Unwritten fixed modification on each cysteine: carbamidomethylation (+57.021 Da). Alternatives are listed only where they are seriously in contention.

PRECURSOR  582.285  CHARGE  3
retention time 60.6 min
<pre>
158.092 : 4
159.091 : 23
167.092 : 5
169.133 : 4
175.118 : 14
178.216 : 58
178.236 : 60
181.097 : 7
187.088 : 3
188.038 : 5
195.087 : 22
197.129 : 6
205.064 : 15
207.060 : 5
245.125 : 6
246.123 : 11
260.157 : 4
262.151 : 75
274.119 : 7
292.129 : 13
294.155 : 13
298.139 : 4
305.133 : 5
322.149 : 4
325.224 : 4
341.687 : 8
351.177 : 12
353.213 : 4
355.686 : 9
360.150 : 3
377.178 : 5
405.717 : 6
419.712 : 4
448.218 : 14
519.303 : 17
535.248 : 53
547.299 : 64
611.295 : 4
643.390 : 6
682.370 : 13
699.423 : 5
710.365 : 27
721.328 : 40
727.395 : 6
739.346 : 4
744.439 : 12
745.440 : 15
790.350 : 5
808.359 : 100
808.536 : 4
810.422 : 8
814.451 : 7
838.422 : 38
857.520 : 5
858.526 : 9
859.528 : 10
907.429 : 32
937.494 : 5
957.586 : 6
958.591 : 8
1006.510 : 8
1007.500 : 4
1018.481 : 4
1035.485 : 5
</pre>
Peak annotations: y1 175.118 | y2 262.151 | y3 377.178 | y4 448.218 | y5 535.248 | y6 721.328 | y7 808.359 | y8 907.429 | y9 1035.485 | b2 195.087 | b3 294.155 | b4 351.177 | b6 547.299 | b7 710.365 | b7(2+) 355.686 | b8 838.422 | b8(2+) 419.712 | b9 937.494 | y1-17 158.092 | y2-17 245.125 | y3-17 360.150 | y7-18 790.350 | b10-18 1006.510 | b10-17 1007.500 | a2 167.092 | a6 519.303 | a7 682.370 | a8 810.422 | internal-PV-28 169.133 | internal-PV 197.129 | internal-SW-28 246.123 | internal-SW 274.119 | internal-YQ 292.129 | immonium W 159.091
Potential peptides:
- GHVGPVYQVSWSADSR (near certain)
Formula: C77H113N23O24
Share of listed intensity explained: 69%
Backbone bonds with an ion: 13 of 15
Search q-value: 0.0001
Observed mass: 1743.833 Da

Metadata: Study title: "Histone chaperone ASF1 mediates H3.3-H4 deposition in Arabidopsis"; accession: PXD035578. Biological source: Arabidopsis thaliana. The study asks whether the Arabidopsis histone chaperone ASF1 works with the HIRA (H3.3) or CAF-1 (H3.1) deposition pathway. Immunoprecipitation-mass spectrometry of tagged ASF1A and ASF1B from inflorescences identified interacting proteins, alongside genetic, chromatin and transcriptomic analyses of asf1 mutants. Sample details: strain: Col-0; method: IP-MS, 140 min gradient, Orbitrap. Protease: trypsin. The data were collected using HCD fragmentation.